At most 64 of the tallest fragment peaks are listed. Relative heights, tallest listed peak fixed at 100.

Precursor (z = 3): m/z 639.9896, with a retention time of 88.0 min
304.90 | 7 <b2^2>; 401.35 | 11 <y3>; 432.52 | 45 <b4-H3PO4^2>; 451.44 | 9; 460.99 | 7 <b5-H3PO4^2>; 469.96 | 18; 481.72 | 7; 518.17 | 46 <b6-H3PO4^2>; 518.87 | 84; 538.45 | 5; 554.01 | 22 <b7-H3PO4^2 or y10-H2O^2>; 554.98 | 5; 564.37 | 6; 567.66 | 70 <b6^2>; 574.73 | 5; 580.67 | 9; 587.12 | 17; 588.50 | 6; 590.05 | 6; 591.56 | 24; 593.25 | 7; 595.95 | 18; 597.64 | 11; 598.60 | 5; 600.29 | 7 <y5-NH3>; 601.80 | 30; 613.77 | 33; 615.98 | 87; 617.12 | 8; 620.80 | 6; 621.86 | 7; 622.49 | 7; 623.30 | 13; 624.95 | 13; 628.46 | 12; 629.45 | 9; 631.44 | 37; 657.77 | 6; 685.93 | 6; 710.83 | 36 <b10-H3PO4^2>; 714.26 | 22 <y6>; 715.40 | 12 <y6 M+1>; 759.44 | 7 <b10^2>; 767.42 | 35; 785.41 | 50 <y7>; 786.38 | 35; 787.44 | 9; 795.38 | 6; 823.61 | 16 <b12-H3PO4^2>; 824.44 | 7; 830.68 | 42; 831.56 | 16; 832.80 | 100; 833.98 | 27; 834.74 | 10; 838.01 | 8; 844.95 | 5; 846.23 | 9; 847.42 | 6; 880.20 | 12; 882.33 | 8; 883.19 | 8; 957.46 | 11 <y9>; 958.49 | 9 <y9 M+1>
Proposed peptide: [+304.2071]-FRWS[+79.9663]GDAPSELLR, 99%
Modified residues: a TMTpro tag on the N-terminus and phosphorylation on S4; Chemical formula: C77[13C]7H130N21[15N]2O26P; Calculated mass: 1916.9471 Da; Precursor mass error: -0.0 ppm; Share of listed intensity explained: 31%; Measured neutral mass: 1916.947 Da; Residues the ladder does not order: F1-R2, W3-S4, G5-D6, P8-E10, L11-R13

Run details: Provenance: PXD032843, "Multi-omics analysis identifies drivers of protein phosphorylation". Origin (species): Mus musculus. The sample: strain: Collaborative Cross strains (mixed in multiplex); material: kidney; treatment: fasted 6 hours; extract: Fe-NTA phosphopeptide enrichment; multiplexed samples: male and female mice of 58 Collaborative Cross strains plus pooled reference. Proteins were digested with trypsin. Fragmentation technique: CID. Fragment m/z values are accurate only to about 0.5.